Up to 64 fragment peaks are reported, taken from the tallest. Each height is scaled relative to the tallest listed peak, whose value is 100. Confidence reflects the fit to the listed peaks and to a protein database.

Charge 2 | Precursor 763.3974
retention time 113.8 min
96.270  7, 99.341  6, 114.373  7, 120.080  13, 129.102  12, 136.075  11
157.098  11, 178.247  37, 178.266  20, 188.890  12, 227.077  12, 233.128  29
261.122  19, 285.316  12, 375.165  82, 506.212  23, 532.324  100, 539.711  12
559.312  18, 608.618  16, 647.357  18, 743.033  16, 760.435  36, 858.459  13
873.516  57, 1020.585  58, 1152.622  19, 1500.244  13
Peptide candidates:
1. (ac)-AFNMFILDPIFR [high, 85%]
2. another sequence or form [very low, 15%]
Modifications: acetylation on the N-terminus | Chemical formula: C74H108N16O17S | Calculated monoisotopic mass: 1524.7799 Da | Error: +0.2 ppm | Share of listed intensity explained: 63% | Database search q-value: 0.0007 | Order not fixed by the main ion series: A1-F2, P9-R12
Fragment ions: 120.08 imm. F, 233.13 a2, 261.12 b2, 375.17 b3, 506.21 b4, 532.32 y4, 647.36 y5, 760.44 y6, 873.52 y7, 1020.59 y8

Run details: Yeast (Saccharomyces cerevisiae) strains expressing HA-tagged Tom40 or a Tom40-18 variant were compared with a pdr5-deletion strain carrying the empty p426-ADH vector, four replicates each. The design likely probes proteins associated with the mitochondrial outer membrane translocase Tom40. The sample: organism: Saccharomyces cerevisiae. The protein sample was treated with trypsin for digestion. Fragmentation technique: HCD.